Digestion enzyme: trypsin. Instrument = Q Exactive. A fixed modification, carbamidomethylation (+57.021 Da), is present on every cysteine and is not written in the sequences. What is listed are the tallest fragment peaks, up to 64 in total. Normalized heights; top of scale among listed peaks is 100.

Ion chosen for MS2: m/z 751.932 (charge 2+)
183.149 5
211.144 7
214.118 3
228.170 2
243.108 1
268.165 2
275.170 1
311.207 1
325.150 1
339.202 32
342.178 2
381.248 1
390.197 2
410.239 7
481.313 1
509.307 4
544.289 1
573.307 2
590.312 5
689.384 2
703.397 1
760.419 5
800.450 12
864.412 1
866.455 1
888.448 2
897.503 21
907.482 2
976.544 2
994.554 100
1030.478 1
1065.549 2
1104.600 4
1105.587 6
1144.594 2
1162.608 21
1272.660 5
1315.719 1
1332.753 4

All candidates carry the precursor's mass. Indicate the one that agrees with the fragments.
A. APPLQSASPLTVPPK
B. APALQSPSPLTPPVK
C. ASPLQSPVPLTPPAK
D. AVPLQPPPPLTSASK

Candidate D: AVPLQPPPPLTSASK. b and y ions with a match: 0 for A, 0 for B, 0 for C and 7 for D.

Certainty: almost certain
Marked peaks: internal-PL-CO 183.149; internal-PL 211.144; b3 268.165; internal-PLQ 339.202; b4 381.248; a5 481.313; b5 509.307; y7 703.397; y8 800.450; y10-H2O 976.544; y10 994.554; y11-H2O 1104.600; y11-NH3 1105.587; y13-NH3 1315.719; y13 1332.753